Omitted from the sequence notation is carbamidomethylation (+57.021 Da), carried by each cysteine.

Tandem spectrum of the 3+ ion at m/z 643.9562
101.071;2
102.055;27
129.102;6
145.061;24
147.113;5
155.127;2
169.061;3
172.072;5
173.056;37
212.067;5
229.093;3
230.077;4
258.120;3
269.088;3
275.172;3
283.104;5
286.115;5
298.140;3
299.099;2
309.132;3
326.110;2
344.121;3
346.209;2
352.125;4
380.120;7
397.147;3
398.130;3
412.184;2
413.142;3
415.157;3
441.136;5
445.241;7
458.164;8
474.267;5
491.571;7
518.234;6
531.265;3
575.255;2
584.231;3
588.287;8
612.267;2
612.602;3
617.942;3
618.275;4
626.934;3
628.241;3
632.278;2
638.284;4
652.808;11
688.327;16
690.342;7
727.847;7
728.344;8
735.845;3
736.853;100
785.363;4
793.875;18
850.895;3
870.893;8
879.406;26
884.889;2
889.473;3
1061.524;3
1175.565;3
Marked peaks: 147.113 is y1 +K | 275.172 is y2 +Q | 346.209 is y3 +A | 474.267 is y4 +Q | 690.342 is y6 +TD | 889.473 is y8 +AK | 445.241 is y8++ | 1061.524 is y10 +GD | 531.265 is y10++ | 1175.565 is y11 +N | 588.287 is y11++ | 652.808 is y12++ +E | 688.327 is y13++ +A | 736.853 is y14++ +P | 793.875 is y15++ +N | 850.895 is y16++ +N | 879.406 is y17++ +G | 173.056 is b1 +(+43.01)-E | 230.077 is b2 +G | 344.121 is b3 +N | 458.164 is b4 +N | 129.102 is y1-H2O | 727.847 is y14-H2O++ | 728.344 is y14-NH3++ | 785.363 is y15-NH3++ | 870.893 is y17-NH3++ | 212.067 is b2-H2O | 326.110 is b3-H2O | 441.136 is b4-NH3 | 145.061 is a1 | 638.284 is p-NH3+++ | 172.072 is int(GN) | 229.093 is int(NN) | 286.115 is int(GNN) | 298.140 is int(PAE) | 412.184 is int(NPAE) | 584.231 is int(PAENGD) | 101.071 is imm Q | 102.055 is imm E
Likeliest peptide: (+43.01)-EGNNPAENGDAKTDQAQK, 0.99
Molecular formula: C75H120N26O34 | Error: +0.4 ppm | Explained intensity: 82% | Backbone bonds with an ion: 14 of 17 | Protein: Non-histone chromosomal protein HMG-17 (HMGN2, P05204) | Location: 65-82 | Precursor neutral mass: 1928.847 Da | Residues whose order the peaks leave open: G9-D10, A11-K12, T13-D14

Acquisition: Sample organism: Homo sapiens. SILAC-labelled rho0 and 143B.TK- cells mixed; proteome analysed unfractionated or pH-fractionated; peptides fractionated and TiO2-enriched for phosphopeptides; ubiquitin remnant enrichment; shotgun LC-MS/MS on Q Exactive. Experimental condition: material: cells; strain: 143B.TK- and its rho0 derivative (mixed); method: SILAC labelling, Q Exactive; silac mix: rho0 cells versus parental 143B.TK- cells. Protease for the digest: trypsin. Fragmentation | HCD.